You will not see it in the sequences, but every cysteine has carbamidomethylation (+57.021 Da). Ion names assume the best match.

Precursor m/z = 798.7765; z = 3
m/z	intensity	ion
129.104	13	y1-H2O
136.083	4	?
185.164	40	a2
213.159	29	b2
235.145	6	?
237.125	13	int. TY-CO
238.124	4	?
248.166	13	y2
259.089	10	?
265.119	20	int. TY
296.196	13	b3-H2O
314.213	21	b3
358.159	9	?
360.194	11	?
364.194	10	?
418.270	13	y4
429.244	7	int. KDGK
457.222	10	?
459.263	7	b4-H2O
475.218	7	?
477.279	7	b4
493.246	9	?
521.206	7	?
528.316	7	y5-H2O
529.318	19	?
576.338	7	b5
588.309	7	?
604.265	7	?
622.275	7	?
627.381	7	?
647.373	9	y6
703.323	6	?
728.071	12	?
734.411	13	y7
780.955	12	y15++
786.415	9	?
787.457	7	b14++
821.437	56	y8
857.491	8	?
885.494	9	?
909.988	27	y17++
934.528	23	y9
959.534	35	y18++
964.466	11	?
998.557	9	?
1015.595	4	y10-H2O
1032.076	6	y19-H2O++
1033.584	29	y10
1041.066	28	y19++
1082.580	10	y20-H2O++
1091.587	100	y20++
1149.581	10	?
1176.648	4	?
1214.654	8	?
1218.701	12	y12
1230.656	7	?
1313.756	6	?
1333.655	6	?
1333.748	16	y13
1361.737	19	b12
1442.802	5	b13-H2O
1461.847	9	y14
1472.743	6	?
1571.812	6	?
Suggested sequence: VITYVEEVKDGKVISSTQAVTK
Estimated probability: 99%
Mods: none
Elemental formula: C106H180N26O36
Backbone bonds with an ion: 15 of 21

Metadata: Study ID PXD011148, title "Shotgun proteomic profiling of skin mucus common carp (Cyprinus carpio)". Sampled organism(s): Cyprinus carpio. Conditions of this sample: material: skin mucus; treatment: non-exposed control; group: non-exposed control. Protease for the digest: trypsin. Acquisition was done on TripleTOF 5600.